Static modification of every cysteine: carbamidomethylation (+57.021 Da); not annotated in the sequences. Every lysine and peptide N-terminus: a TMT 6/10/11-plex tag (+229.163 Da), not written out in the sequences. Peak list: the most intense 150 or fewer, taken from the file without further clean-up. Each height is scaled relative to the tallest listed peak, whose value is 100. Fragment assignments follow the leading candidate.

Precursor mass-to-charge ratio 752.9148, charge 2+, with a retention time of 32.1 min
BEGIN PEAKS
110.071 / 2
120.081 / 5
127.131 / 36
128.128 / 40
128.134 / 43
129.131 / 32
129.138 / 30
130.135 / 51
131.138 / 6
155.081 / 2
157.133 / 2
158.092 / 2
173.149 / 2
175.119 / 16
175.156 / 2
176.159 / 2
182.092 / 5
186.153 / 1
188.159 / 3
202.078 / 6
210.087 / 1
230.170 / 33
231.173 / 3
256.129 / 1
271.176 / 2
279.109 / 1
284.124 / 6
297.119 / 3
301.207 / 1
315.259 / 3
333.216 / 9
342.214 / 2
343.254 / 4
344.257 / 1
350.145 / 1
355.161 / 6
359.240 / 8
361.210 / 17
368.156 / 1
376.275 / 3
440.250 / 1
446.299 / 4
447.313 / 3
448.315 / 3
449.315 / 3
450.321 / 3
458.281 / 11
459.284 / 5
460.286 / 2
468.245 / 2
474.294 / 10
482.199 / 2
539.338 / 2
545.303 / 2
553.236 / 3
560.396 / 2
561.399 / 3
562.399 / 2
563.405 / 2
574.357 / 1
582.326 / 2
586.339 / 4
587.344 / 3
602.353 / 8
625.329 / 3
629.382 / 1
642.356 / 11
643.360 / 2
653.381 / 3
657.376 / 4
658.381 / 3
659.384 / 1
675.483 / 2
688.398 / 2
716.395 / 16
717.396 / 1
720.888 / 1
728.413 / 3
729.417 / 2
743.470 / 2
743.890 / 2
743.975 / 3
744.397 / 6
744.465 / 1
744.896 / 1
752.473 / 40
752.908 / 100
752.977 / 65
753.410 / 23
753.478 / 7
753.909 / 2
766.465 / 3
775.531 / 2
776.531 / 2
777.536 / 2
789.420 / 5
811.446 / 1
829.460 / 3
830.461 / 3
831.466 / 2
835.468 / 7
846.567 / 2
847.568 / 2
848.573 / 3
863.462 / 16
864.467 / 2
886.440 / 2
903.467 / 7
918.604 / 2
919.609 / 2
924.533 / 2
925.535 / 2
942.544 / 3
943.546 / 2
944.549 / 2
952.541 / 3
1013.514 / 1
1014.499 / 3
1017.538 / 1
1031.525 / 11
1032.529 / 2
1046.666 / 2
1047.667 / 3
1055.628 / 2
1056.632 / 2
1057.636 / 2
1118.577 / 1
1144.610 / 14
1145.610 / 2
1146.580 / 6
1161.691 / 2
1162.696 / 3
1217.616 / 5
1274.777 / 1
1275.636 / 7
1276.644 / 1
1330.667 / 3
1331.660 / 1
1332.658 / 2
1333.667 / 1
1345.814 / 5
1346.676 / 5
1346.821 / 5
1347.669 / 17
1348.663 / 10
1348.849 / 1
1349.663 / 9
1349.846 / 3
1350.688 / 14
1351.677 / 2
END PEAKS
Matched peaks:
precursor++ 752.908
reporter 130.135
reporter 128.134
reporter 128.128
reporter 127.131
cleaved tag 230.170
reporter 129.131
reporter 129.138
precursor++ isotope 753.410
b1 361.210
b5 863.462
y1 175.119
b4 716.395
y10 1144.610
y9 1031.525
y6 642.356
b2 474.294
a1 333.216
b3 602.353
y3 359.240
y8 903.467
a5 835.468
precursor-NH3++ 744.397
int(PGE) 284.124
reporter 131.138
int(PGEA) 355.161
b8 1146.580
b9 1217.616
imm. F 120.081
y7 789.420
a2 446.299
y6-NH3 625.329
cleaved tag isotope 231.173
y9-NH3 1014.499
y1-NH3 158.092
y2-NH3 271.176
y10 isotope 1145.610
b5 isotope 864.467
y9 isotope 1032.529
int(PGEAI) 468.245
y8-NH3 886.440
a4 688.398
y5 545.303
int(PG) 155.081
y6 isotope 643.360
y3-NH3 342.214
precursor++ 2nd isotope 753.909
b7 1017.538
a3 574.357
y9-H2O 1013.514
precursor-NH3++ isotope 744.896
b4 isotope 717.396
First choice: MIQNFPGEAIR
Confidence: 90%
Mods: only the fixed ones
Explained intensity: 62%
Bond coverage: 10 of 10
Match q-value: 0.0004
Peptide ends: one end was not made by the enzyme
Residues whose order the peaks leave open: none

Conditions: The sample derives from Chryseobacterium sp. P567. Sample conditions: strain: WX1; material: cells; time: 24 h; medium: doxycycline degradation medium. The peptides result from digestion with trypsin. The measurements used Orbitrap Exploris 480 as the mass spectrometer and HCD for fragmentation.